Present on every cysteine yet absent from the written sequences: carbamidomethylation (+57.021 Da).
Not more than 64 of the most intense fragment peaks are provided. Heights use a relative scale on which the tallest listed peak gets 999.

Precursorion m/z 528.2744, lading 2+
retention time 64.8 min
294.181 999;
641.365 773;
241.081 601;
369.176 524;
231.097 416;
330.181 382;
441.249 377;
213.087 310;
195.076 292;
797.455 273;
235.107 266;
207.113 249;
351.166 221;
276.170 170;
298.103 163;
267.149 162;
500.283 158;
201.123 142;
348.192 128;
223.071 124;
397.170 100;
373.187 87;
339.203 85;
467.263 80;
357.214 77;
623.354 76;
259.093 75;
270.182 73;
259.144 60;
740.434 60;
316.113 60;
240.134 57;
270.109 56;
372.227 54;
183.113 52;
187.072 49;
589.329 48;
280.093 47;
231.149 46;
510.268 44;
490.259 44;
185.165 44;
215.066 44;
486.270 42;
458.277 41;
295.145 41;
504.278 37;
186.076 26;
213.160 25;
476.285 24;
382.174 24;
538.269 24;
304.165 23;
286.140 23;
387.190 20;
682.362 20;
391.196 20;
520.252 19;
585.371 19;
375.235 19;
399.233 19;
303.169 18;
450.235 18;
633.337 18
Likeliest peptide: EEGVLSFFK (prob. 0.99)
Mods: none | Molecular formula: C50H74N10O15 | Calculated monoisotopic mass: 1054.5335 Da | Error: +0.7 ppm | Neutral mass: 1054.534 Da | Order not fixed by the main ion series: L5-S6, F8-K9
Assigned peaks: 294.18 y2; 441.25 y3; 641.37 y5; 740.43 y6; 797.46 y7; 399.23 y7^2+; 259.09 b2; 316.11 b3; 276.17 y2-H2O; 510.27 y4-H2O; 623.35 y5-H2O; 241.08 b2-H2O; 298.10 b3-H2O; 397.17 b4-H2O; 231.10 a2; 183.11 internal LS-H2O; 185.17 internal VL-CO; 187.07 internal EG; 201.12 internal LS; 207.11 internal SF-CO; 213.16 internal VL; 235.11 internal SF; 267.15 internal FF-CO; 270.18 internal GVL; 286.14 internal EGV; 295.15 internal FF; 330.18 internal LSF-H2O; 348.19 internal LSF; 357.21 internal GVLS; 382.17 internal SFF

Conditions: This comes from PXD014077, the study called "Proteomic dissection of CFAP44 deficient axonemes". Sample origin: Leishmania mexicana MHOM/GT/2001/U1103. Sample details: strain: MHOM/GT/2001/U1103 Cas9 T7; material: flagellar skeletons (axonemes) of promastigotes; genotype: parental (Cas9 T7); extract: detergent- and salt-insoluble flagellar skeleton fraction. Peptides were produced with trypsin as the protease. MS2 spectra: HCD, acquired on Q Exactive.